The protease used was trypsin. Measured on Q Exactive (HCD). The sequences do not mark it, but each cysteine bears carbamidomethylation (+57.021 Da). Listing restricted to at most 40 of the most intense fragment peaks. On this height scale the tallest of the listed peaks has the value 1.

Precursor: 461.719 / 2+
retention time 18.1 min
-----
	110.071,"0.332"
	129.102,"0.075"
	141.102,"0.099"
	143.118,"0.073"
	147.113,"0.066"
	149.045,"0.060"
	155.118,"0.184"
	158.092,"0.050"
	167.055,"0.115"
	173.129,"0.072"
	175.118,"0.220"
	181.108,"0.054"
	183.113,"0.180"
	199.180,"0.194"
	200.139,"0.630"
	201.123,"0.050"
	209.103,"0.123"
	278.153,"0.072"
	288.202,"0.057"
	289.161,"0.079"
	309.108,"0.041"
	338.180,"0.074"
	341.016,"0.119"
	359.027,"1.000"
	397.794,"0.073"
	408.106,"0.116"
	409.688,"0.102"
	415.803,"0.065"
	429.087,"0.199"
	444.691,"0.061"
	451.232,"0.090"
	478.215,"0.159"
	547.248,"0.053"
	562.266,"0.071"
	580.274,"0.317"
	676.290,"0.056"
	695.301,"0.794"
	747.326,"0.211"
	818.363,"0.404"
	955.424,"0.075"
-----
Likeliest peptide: NIDEM(+31.99)IR (possible, 45%); else NIDEM(+31.99)LR (possible, 45%)
Interpreted peaks (top candidate): y1-NH3 at 158.092 | y1 at 175.118 | a2 at 200.139 | y2 at 288.202 | internal-DEM(+31.99) at 408.106 | y3 at 451.232 | y4-H2O at 562.266 | y4 at 580.274 | y5 at 695.301